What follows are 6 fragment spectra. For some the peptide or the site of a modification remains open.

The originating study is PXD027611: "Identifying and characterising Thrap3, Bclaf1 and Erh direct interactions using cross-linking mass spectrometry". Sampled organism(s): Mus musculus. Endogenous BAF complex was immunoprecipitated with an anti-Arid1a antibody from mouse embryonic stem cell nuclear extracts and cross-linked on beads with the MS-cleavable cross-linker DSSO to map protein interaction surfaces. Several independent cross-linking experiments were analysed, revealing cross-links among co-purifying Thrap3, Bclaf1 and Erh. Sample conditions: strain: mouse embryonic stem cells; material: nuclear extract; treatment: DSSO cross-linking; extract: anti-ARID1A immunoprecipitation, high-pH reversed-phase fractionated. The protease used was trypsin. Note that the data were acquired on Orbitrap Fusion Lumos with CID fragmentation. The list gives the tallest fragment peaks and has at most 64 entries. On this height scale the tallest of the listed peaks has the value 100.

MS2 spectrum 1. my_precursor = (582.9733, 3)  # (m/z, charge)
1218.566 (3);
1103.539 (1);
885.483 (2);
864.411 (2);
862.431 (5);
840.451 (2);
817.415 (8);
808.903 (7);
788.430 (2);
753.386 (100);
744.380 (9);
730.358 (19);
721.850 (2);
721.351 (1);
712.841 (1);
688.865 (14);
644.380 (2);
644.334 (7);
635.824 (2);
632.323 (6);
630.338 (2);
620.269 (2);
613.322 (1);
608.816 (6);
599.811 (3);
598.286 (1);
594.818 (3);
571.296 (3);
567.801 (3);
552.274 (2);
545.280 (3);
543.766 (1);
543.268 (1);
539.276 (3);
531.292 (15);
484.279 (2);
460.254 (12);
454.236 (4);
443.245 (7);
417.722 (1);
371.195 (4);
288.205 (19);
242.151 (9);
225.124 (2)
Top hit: no confident match

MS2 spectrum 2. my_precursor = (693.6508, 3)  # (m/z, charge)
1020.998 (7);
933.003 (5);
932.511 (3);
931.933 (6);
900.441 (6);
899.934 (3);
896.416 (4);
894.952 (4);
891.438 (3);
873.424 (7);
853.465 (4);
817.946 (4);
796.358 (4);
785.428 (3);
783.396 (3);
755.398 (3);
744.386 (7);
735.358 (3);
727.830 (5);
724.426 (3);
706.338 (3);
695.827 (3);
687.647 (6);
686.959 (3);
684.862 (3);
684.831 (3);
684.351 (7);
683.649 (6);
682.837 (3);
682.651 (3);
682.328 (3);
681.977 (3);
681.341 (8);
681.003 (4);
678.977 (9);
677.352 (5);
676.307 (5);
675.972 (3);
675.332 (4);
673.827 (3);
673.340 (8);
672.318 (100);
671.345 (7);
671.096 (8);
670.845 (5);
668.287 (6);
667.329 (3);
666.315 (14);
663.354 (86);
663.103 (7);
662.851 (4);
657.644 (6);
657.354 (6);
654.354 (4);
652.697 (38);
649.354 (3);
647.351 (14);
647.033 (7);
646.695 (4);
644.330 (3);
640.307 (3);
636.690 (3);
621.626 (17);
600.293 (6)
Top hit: unknown

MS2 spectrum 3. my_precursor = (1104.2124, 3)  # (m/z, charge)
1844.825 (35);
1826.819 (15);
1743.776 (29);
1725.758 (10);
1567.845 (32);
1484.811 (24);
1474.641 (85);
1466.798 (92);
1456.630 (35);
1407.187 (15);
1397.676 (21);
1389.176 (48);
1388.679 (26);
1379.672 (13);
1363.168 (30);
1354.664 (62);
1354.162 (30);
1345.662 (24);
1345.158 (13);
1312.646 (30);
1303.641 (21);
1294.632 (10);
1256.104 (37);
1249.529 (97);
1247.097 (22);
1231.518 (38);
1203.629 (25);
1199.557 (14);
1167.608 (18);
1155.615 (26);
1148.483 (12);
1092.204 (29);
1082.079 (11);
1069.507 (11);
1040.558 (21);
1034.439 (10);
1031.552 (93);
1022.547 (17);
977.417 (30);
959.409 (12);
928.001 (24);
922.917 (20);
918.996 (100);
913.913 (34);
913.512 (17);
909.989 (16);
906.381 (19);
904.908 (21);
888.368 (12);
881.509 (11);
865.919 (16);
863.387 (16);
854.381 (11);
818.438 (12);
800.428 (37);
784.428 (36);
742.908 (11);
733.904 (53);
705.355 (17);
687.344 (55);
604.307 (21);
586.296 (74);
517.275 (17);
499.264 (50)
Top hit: none found

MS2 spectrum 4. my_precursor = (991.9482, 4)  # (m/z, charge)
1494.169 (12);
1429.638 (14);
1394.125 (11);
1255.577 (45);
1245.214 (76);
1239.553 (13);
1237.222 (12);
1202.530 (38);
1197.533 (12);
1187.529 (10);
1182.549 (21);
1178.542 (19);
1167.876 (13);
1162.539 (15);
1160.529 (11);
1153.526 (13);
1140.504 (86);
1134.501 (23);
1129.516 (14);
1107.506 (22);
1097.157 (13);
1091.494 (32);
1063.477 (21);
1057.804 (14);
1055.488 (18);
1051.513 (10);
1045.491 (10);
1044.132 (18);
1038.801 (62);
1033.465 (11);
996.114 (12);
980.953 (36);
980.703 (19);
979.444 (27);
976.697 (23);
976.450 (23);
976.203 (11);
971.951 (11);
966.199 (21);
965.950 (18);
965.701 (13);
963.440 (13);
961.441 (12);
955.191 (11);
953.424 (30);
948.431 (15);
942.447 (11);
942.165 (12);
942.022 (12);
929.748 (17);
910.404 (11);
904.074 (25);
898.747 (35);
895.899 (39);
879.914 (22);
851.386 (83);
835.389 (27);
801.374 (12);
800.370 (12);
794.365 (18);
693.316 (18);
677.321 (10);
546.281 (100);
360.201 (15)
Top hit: VSAPPGSSAQQNMPPQMMGGPIQASAEVAQQGTM[Oxidation]WQGR and a calcium ion in place of two protons (+37.947 Da), position not fixed by the fragments [low, 40%]
Peak identities: {"360.201": "y3", "546.281": "y4", "693.316": "y5", "794.365": "y6", "851.386": "y7", "979.444": "y8", "1107.506": "y9", "1178.542": "y10", "1063.477": "y20++", "1255.577": "b13", "961.441": "y8-H2O", "1160.529": "y10-H2O"}

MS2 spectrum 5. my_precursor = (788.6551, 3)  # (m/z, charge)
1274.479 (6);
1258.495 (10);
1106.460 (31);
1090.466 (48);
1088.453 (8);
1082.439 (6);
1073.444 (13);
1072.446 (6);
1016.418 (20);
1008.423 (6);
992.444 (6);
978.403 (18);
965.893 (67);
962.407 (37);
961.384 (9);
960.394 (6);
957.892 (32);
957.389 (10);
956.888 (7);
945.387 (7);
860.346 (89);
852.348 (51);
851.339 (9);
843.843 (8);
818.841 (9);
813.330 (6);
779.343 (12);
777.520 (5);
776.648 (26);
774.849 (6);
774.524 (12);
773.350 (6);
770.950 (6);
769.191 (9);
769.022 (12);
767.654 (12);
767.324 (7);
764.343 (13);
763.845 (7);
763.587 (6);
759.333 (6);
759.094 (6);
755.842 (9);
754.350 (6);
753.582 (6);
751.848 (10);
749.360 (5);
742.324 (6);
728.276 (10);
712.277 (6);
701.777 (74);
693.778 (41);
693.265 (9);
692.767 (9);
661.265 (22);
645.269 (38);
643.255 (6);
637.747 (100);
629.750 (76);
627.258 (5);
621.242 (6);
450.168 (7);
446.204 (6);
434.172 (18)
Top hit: NSMTPNPGYQPSM[Dioxidation]NTSDM[Oxidation]MGR [very low, 25%] or NSMTPNPGYQPSM[Dioxidation]NTSDMM[Oxidation]GR [very low, 15%]
The doubt is over which residue is modified.
Peak identities (best match): {"712.277": "y6", "813.330": "y7", "1274.479": "y11", "637.747": "y11++", "701.777": "y12++", "860.346": "y15++", "965.893": "y17++", "1016.418": "y18++", "434.172": "b4", "645.269": "b6", "742.324": "b7", "962.407": "b9", "1090.466": "b10", "692.767": "y12-H2O++", "693.265": "y12-NH3++", "851.339": "y15-H2O++", "956.888": "y17-H2O++", "957.389": "y17-NH3++", "627.258": "b6-H2O", "945.387": "b9-NH3", "1073.444": "b10-NH3", "767.324": "precursor-CH4SO+++", "446.204": "PGYQ internal", "767.654": "precursor-CH4SO+++ isotope"}

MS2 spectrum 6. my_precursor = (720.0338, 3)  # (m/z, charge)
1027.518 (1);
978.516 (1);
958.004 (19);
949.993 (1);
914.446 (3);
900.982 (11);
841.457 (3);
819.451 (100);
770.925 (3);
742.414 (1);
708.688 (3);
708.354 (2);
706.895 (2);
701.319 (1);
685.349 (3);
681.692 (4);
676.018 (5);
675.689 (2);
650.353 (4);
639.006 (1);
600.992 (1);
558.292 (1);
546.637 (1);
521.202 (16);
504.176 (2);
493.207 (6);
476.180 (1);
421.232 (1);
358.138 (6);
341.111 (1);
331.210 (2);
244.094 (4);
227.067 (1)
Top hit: DQNYPGAIAIHHPNVAEK[Formyl]R [high, 85%]
Modifications: formylation on K18 | Formula: C94H144N30O29 | Cleavages seen: 12 of 18
Peak identities: {"331.210": "y2", "841.457": "y7", "421.232": "y7++", "978.516": "y8", "558.292": "y9++", "650.353": "y11++", "706.895": "y12++", "742.414": "y13++", "770.925": "y14++", "819.451": "y15++", "900.982": "y16++", "600.992": "y16+++", "958.004": "y17++", "639.006": "y17+++", "681.692": "y18+++", "244.094": "b2", "358.138": "b3", "521.202": "b4", "914.446": "b17++", "227.067": "b2-NH3", "341.111": "b3-NH3", "504.176": "b4-NH3", "493.207": "a4"}